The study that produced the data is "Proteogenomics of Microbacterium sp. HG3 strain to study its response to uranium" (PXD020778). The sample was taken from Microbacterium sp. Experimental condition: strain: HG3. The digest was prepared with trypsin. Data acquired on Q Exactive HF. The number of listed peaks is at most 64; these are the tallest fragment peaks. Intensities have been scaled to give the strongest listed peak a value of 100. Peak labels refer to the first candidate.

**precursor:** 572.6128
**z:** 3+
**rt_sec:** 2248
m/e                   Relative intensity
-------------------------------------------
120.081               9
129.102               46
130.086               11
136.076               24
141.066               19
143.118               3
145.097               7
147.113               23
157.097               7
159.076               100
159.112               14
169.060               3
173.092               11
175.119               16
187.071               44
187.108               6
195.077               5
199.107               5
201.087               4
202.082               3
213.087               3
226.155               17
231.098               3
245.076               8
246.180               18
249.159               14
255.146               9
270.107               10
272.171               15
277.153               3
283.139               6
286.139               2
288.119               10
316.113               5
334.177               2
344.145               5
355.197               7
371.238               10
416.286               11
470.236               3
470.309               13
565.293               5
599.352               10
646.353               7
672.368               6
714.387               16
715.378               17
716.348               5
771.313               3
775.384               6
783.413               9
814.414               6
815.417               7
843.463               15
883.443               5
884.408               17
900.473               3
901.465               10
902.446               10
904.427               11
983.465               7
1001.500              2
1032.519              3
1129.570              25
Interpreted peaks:
ion	m/z
y1 +K	147.113
y2 +V	246.180
y4 +GI	416.286
y7 +DED	775.384
y8 +E	904.427
y9 +K	1032.519
y10 +P	1129.570
y10 2+	565.293
b2 +DA	187.071
b3 +E	316.113
y1-H2O	129.102
y1-NH3	130.086
b2-H2O	169.060
a2	159.076
a3	288.119
int DGI	286.139
int PKE	355.197
Ranked matches:
#1 DAETGLPKEDEDGIVK (90%)
Molecular formula: C72H118N18O30; Monoisotopic mass: 1714.8261 Da; Error: -5.6 ppm; Explained intensity: 45%; Cleavages seen: 9 of 15; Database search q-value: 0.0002; Order taken from the database: D1-A2, T4-L6, D10-D12, G13-I14
Another precursor seems to contribute: ATGEREAVSVDEVVPR/3 at m/z 571.96, with b2 173.092, y1 175.119, y2 272.171, y3 371.238, y4 470.309, y5 599.352, y8 900.473